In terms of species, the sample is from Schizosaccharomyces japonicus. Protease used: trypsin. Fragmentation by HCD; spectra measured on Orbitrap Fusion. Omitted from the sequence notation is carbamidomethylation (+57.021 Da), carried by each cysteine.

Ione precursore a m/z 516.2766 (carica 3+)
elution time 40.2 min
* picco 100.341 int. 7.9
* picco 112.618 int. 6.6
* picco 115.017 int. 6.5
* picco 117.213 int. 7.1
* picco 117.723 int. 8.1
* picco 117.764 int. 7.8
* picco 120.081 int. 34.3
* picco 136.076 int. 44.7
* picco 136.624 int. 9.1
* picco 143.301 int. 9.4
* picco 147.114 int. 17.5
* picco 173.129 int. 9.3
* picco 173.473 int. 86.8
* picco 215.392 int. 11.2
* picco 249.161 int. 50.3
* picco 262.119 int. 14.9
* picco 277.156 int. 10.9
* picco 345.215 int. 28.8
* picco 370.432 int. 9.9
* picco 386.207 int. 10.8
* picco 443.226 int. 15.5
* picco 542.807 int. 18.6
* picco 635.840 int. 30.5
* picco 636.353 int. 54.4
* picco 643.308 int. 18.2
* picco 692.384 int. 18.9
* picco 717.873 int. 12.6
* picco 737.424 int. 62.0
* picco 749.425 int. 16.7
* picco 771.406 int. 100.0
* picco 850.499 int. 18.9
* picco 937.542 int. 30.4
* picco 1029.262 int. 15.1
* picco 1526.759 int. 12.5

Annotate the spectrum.
147.114 -> y1 +K, 345.215 -> y3 +PT, 737.424 -> y6 +TYK, 850.499 -> y7 +I, 937.542 -> y8 +S, 542.807 -> y9++ +F, 635.840 -> y11++ +GE, 692.384 -> y12++ +L, 277.156 -> b2 +YL, 249.161 -> a2, 120.081 -> imm. F, 136.076 -> imm. Y

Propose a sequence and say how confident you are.
YLGEFSITYKPTK
ID confidence: very strong
Runners-up: -

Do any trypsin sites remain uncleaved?
No missed cleavages.

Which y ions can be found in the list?
y1, y3, y6, y7, y8, y9, y11 and y12.